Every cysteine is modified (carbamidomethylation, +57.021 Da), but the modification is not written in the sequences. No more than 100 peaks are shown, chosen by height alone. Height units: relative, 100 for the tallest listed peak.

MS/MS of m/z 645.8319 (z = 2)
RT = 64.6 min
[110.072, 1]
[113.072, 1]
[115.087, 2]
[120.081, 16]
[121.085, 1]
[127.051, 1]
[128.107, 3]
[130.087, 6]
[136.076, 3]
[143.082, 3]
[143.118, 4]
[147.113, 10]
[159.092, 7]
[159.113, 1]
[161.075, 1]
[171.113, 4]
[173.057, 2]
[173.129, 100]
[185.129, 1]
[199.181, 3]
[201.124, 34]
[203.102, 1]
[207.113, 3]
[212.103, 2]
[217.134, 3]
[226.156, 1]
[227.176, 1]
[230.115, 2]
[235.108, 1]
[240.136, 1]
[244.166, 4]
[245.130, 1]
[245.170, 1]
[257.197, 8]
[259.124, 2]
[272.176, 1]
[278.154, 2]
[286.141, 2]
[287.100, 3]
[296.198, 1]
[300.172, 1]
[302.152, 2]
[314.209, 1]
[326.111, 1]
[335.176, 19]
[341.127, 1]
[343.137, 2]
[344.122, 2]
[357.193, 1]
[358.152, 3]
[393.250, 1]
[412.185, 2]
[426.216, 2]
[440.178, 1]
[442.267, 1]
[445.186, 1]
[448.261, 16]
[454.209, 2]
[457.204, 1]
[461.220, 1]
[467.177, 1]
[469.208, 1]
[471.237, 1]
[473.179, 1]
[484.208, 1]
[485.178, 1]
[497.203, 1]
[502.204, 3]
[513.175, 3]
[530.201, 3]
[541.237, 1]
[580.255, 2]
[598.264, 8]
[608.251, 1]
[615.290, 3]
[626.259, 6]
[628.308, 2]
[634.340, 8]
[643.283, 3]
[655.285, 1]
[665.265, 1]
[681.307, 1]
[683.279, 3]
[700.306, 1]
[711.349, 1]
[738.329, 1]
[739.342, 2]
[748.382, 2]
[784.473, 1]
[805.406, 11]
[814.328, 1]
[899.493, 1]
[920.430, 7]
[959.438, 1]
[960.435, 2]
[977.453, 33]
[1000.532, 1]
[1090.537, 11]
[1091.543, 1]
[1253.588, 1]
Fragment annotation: y1 = 147.113; y2 = 278.154; y3 = 335.176; y4 = 448.261; y5 = 634.340; y6 = 748.382; y7 = 805.406; y8 = 920.430; y9 = 977.453; y10 = 1090.537; b2 = 201.124; b3 = 314.209; y1-NH3 = 130.087; y9-H2O = 959.438; y9-NH3 = 960.435; b3-H2O = 296.198; a2 = 173.129; int. LG-CO = 143.118; int. LG = 171.113; int. GD = 173.057; int. LL-CO = 199.181; int. LL = 227.176; int. WL-CO = 272.176; int. LGD = 286.141; int. DGN = 287.100; int. WL = 300.172; int. LGM = 302.152; int. GDGN = 344.122; int. WLG = 357.193; int. GNW = 358.152; int. GNWL = 471.237; int. DGNW = 473.179; immonium W = 159.092; y10 isotope = 1091.543
Top candidate: SLLGDGNWLGMK [99%]
Mods: none; Calculated monoisotopic mass: 1289.6438 Da; Error: +4.2 ppm; Intensity explained: 70%; Protein: Glucose-1-phosphate thymidylyltransferase (rmlA, A0A0B7GPD2); Position in protein: 63-74; Residues the ladder does not order: S1-L2
Likely also present: AAPFGIFSFTDSVRPPTK, charge 3, m/z 646.68; its peaks: b2 = 143.082; b3 = 240.136; y4 = 442.267; y7 = 784.473; y8 = 899.493

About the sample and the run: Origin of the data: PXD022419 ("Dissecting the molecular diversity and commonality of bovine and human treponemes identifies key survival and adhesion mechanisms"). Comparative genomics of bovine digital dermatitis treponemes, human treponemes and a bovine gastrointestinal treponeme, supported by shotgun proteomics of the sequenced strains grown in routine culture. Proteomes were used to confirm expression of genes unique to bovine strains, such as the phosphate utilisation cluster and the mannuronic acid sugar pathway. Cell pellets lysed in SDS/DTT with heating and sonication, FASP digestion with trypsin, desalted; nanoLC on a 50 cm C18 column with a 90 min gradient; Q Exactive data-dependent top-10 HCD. The sample: material: cell pellet. Protease: trypsin. MS used: Q Exactive.